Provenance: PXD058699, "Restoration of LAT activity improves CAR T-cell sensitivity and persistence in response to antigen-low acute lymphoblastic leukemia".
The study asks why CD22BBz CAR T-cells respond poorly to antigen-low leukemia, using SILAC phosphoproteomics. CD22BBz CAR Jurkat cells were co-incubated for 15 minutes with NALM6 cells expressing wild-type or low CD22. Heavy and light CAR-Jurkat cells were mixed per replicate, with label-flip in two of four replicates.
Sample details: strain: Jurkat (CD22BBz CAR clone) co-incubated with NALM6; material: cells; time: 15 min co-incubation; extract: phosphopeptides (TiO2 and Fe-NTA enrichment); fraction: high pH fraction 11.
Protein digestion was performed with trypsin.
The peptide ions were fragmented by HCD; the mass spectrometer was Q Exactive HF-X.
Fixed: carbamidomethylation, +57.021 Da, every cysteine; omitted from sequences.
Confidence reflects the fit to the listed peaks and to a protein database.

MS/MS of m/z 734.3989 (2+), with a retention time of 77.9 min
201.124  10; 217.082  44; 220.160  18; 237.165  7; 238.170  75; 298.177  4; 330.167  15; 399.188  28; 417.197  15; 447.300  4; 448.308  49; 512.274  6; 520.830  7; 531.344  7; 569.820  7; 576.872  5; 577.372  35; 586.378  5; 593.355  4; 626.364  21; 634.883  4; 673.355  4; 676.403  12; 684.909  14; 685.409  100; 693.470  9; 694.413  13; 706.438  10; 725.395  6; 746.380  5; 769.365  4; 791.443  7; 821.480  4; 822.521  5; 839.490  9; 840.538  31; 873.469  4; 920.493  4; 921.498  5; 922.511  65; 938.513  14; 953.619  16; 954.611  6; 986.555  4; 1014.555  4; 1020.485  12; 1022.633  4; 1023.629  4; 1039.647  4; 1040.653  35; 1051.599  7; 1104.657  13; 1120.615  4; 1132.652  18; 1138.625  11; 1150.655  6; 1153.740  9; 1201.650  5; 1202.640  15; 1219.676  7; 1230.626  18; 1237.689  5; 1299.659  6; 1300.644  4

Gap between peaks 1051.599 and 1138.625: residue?
A residue mass of 87.032, that of serine (S), matches the observed gap of 87.026.

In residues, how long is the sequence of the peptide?
12 residues.

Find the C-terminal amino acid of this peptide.
Lysine, i.e. K.

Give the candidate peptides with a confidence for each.
#1 TDLSIFR[Label:13C(6)]T[Phospho]PISK[Label:2H(4)] (0.99)

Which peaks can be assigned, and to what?
201.124 is internal LS, 217.082 is b2, 220.160 is y2-H2O, 238.170 is y2, 298.177 is internal PIS, 330.167 is b3, 399.188 is b4-H2O, 417.197 is b4, 448.308 is y4, 512.274 is b5-H2O, 520.830 is y9-H3PO4^2, 531.344 is y5-H3PO4, 569.820 is y9^2, 577.372 is y10-H3PO4^2, 626.364 is y10^2, 634.883 is y11-H3PO4^2, 685.409 is precursor-H3PO4^2, 693.470 is y6-H3PO4, 725.395 is precursor-H2O^2, 791.443 is y6, 840.538 is y7-H3PO4, 922.511 is b8-H3PO4, 938.513 is y7, 953.619 is y8-H3PO4, 1020.485 is b8, 1040.653 is y9-H3PO4, 1051.599 is y8, 1120.615 is y9-H2O, 1132.652 is b10-H3PO4, 1138.625 is y9, 1153.740 is y10-H3PO4, 1219.676 is b11-H3PO4, 1230.626 is b10, 1299.659 is b11-H2O

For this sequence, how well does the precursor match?
With a calculated m/z of 734.3962, the error comes to +3.6 ppm.

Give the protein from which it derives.
Abnormal spindle-like microcephaly-associated protein (ASPM, Q8IZT6), residues 640 to 651.